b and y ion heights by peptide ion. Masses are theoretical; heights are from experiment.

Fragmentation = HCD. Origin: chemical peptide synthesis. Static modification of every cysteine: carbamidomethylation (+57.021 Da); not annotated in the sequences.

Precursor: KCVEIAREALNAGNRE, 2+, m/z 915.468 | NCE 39
148.060	15	y1
289.133	85	b2
304.162	25	y2
388.201	33	b3
418.204	15	y3
475.226	38	y4
517.244	38	b4
546.263	40	y5
565.289	10	y10++
600.808	15	y11++
630.328	23	b5
642.840	12	b11++
657.350	65	y12++
660.306	33	y6
721.871	12	y13++
771.405	25	y14++
773.390	35	y7
841.941	30	b15++
844.427	100	y8
857.466	28	b7
973.470	53	y9
986.509	23	b8
1170.630	20	b10
1284.673	15	b11

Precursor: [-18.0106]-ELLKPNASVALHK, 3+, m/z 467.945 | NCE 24
147.113	6	y1
225.123	3	b2
234.650	6	y4++
284.172	8	y2
327.700	12	y6++
338.207	5	b3
339.203	3	b6++
363.219	6	y7++
374.721	8	b7++
397.256	10	y3
418.237	4	b8++
466.302	7	b4
467.771	30	b9++
468.767	100	y9++
532.814	37	y10++
563.355	1	b5
567.361	23	y5
589.356	16	y11++
628.362	2	b12++
654.393	23	y6
677.398	22	b6
725.430	5	y7
748.435	11	b7
835.467	9	b8
934.536	2	b9
936.526	3	y9

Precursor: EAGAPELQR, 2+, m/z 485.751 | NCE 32
175.119	6	y1
201.087	4	b2
258.108	8	b3
303.178	3	y2
321.682	38	y5++
329.146	1	b4
357.201	1	y6++
416.262	13	y3
545.304	9	y4
642.357	100	y5
713.394	3	y6
770.416	23	y7
841.453	2	y8

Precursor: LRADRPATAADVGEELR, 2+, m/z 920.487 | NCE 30
175.119	20	y1
270.192	2	b2
288.203	36	y2
417.246	14	y3
456.257	100	b4
569.802	12	b11++
612.358	12	b5
692.863	19	y13++
702.378	95	y6
712.368	4	b14++
776.889	6	b15++
785.895	7	y15++
817.405	3	y7
833.431	12	b16++
888.442	6	y8
1138.596	43	b11
1228.617	24	y12
1384.718	34	y13
1423.729	6	b14
1552.771	5	b15

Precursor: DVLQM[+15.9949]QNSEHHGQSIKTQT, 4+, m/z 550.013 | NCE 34
120.066	28	y1
215.103	100	b2
248.124	13	y2
328.187	7	b3
349.172	12	y3
456.245	2	b4
477.267	21	y4
500.265	21	y9++
532.257	4	y14+++
536.567	2	b14+++
568.794	13	y10++
581.269	14	y15+++
616.960	2	b16+++
623.955	10	y16+++
633.315	6	y11++
650.643	8	b17+++
661.650	20	y17+++
676.831	14	y12++
733.853	13	y13++
797.882	8	y14++
805.441	2	y7
862.463	9	y8
871.400	18	y15++
999.522	4	y9
1136.581	1	y10

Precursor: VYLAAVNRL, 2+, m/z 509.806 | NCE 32
132.102	36	y1
263.139	54	b2
376.223	9	b3
402.246	9	y3
444.259	21	b8++
501.314	20	y4
572.352	50	y5
643.389	96	y6
756.473	100	y7
887.510	5	b8
919.536	16	y8

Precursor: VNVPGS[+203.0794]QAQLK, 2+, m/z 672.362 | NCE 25
147.113	1	y1
214.119	100	b2
260.197	1	y2
313.187	42	b3
388.255	1	y3
459.293	2	y4
516.272	28	y8++
565.806	9	y9++
934.484	3	y7
1031.537	64	y8
1130.605	4	y9

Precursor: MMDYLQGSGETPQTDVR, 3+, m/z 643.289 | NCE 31
175.119	17	y1
263.088	12	b2
274.187	100	y2
358.190	12	y6++
378.115	36	b3
389.214	3	y3
408.714	4	y7++
490.262	6	y4
541.179	13	b4
618.321	9	y5
654.263	9	b5
715.373	70	y6
782.321	7	b6
816.421	15	y7
839.343	3	b7
945.464	2	y8
983.396	4	b9
1002.485	6	y9
1112.439	3	b10
1146.539	7	y11